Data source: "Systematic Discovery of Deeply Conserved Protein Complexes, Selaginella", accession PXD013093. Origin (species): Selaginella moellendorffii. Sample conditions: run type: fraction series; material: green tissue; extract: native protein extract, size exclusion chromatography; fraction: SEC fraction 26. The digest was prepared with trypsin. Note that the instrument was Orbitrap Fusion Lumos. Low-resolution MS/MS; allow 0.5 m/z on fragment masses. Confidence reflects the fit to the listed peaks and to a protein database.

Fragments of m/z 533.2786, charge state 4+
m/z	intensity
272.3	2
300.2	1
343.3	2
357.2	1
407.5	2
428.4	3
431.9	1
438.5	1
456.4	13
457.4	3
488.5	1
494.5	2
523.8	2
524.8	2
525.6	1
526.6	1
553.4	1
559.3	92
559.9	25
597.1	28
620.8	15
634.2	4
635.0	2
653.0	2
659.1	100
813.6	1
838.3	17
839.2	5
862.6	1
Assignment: GVDALPDNWLHVPIAYHGR (prob. 90%)
Modified residues: none | Elemental formula: C98H144N28O26 | Precursor error: +2.2 ppm | Share of listed intensity explained: 82% | Taxon: Selaginella moellendorffii
Identified fragments:
838.3	y14^2
559.3	y14^3
597.1	y15^3
620.8	y16^3
272.3	b3
456.4	b5
428.4	a5
659.1	y17^3 or b12^2
457.4	b5 M+1